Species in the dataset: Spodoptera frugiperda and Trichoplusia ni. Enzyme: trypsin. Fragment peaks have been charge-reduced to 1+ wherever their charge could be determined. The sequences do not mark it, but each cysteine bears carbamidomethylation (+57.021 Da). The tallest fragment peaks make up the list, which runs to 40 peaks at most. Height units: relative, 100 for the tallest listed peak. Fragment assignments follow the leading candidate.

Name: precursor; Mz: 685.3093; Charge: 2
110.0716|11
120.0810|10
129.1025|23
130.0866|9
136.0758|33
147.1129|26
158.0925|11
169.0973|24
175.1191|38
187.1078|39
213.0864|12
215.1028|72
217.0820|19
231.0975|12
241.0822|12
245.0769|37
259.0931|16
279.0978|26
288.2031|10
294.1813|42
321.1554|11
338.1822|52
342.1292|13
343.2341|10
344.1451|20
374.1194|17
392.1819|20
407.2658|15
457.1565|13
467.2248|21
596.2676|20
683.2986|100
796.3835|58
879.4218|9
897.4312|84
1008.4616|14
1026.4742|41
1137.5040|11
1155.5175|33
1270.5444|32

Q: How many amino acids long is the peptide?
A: It has 11 residues.

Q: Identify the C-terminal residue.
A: R = arginine.

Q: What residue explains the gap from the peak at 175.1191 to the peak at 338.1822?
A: The gap comes to 163.0631. The residue that fits is tyrosine (Y), residue mass 163.0633.

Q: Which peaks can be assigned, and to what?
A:
683.2986,y5
897.4312,y7
215.1028,b2
796.3835,y6
338.1822,y2
1026.4742,y8
187.1078,a2
175.1191,y1
245.0769,internal DE
1155.5175,y9
136.0758,imm. Y
1270.5444,y10
467.2248,y3
596.2676,y4
344.1451,b3
217.0820,internal SE
374.1194,internal DEE
259.0931,internal EE
1008.4616,y8-H2O
231.0975,internal ET
213.0864,internal ET-H2O
241.0822,internal EE-H2O
1137.5040,y9-H2O
158.0925,y1-NH3
321.1554,y2-NH3
879.4218,y7-H2O

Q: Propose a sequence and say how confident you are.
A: VDEETLSEEYR [0.99]

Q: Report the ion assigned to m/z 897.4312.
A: The ion observed at m/z 897.4312 is y7. It represents the last 7 residues (TLSEEYR), charge 1+.